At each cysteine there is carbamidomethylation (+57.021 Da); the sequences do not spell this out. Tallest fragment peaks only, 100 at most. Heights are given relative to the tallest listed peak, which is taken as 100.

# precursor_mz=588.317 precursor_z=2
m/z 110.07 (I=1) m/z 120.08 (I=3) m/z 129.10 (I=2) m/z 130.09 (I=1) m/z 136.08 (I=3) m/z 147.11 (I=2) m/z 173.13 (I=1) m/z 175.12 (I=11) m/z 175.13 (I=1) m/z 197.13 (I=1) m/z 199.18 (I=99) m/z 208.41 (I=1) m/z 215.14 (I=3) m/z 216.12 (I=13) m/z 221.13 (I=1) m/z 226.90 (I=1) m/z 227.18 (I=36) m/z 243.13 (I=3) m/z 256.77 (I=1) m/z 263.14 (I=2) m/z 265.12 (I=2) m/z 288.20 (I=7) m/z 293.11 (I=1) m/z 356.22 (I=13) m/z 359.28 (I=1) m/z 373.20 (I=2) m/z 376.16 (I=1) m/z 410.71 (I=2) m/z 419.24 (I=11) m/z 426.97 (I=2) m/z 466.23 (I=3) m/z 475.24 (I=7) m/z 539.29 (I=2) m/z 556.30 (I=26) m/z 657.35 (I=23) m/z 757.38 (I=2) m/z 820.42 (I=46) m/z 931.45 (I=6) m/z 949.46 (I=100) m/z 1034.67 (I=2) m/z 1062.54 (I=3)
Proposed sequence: LIEYTHMLR, near certain, 99%
Mods: none; Formula: C53H86N14O14S; Bonds covered: 8 of 8; Species: Homo sapiens; Observed mass: 1174.619 Da
Identified fragments: {"immonium H": 110.07, "immonium Y": 136.08, "y1": 175.12, "a2": 199.18, "int. IE-CO": 215.14, "b2": 227.18, "int. IE": 243.13, "int. YT": 265.12, "y2": 288.20, "int. EY": 293.11, "b3": 356.22, "y6(2+)": 410.71, "y3": 419.24, "y7-H2O(2+)": 466.23, "y7(2+)": 475.24, "y4": 556.30, "y5": 657.35, "y6": 820.42, "y7-H2O": 931.45, "y7": 949.46, "y8": 1062.54}

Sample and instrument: Sample source (organism): Homo sapiens. Peptides were fragmented with HCD.